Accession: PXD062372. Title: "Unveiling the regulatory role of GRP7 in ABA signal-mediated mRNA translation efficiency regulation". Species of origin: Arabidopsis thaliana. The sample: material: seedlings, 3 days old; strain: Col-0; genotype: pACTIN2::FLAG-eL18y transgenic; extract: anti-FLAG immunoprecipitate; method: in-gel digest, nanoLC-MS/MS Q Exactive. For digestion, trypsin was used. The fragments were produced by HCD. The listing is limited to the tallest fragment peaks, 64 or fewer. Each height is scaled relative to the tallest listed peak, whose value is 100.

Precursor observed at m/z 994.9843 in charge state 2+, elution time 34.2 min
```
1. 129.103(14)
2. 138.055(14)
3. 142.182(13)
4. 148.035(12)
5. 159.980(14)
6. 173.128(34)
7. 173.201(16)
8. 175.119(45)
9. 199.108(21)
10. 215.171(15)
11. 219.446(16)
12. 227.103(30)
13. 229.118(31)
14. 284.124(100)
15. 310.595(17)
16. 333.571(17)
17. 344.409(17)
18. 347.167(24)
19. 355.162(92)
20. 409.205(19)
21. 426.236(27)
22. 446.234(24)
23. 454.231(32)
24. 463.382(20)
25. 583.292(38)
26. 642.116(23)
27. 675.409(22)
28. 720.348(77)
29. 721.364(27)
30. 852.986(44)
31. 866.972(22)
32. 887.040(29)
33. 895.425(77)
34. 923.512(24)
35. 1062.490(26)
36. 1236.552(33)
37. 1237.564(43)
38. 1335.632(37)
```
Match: SIPEGAVIC[Carbamidomethyl]NVEHHVGDR - fairly high
Precursor error: +0.3 ppm
Intensity explained: 46%
Bond coverage: 7 of 17
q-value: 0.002
Species: Arabidopsis thaliana
Peaks accounted for: 173.13 (a2), 175.12 (y1), 284.12 (int(PEG)), 347.17 (y3), 355.16 (int(PEGA)), 409.21 (b4-H2O), 446.23 (y4), 454.23 (int(PEGAV)), 583.29 (y5), 720.35 (y6), 1062.49 (y9), 1335.63 (y11)